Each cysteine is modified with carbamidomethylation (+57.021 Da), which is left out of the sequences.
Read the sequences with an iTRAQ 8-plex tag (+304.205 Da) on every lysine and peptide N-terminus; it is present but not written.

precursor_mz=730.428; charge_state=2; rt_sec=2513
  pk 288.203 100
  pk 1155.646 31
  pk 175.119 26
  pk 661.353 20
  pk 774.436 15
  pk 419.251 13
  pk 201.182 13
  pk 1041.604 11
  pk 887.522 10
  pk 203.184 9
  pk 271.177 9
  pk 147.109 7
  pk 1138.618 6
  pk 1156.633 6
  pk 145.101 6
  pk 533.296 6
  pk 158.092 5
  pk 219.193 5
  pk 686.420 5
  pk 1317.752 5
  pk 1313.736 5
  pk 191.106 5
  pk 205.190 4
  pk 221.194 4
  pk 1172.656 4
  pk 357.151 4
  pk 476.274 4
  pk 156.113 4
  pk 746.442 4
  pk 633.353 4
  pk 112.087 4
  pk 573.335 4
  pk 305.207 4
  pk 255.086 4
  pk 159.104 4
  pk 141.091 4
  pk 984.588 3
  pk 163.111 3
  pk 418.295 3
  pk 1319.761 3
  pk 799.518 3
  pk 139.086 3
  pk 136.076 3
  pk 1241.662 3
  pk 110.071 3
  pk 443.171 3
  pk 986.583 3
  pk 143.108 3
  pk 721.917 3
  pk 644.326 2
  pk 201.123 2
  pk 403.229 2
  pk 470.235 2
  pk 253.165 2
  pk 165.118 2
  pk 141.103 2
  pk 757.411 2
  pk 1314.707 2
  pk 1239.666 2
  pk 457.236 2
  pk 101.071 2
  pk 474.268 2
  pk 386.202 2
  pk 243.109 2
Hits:
1. NGGQILVADLR: 99%
Mods: only the fixed ones
Formula: C56[13C]7H110N19[15N]O19
Backbone bonds with an ion: 10 of 10
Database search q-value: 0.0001
Observed mass: 1458.841 Da
Order taken from the database: none
Ions assigned: imm(Q) at 101.071; imm(R-NH3) at 112.087; y1-NH3 at 158.092; y1 at 175.119; int GGQ at 243.109; y2-NH3 at 271.177; y2 at 288.203; y3-NH3 at 386.202; y3 at 403.229; b1 at 419.251; y4-NH3 at 457.236; y4 at 474.268; b2 at 476.274; b3 at 533.296; y5 at 573.335; b4-NH3 at 644.326; b4 at 661.353; y6 at 686.420; prec-NH3++ at 721.917; a5 at 746.442; b5-NH3 at 757.411; b5 at 774.436; y7 at 799.518; b6 at 887.522; y9 at 984.588; b7 at 986.583; y10 at 1041.604; b9-NH3 at 1155.646; b9 at 1172.656

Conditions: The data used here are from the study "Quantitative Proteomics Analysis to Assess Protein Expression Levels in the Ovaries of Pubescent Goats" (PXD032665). Source species: Capra hircus. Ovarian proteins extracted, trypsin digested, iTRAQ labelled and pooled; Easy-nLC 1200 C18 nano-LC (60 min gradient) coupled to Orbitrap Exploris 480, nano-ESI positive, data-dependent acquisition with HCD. The sample: strain: Anhui white goat; material: ovary; itraq mix: prepubertal and pubertal ovaries. The proteins underwent trypsin digestion.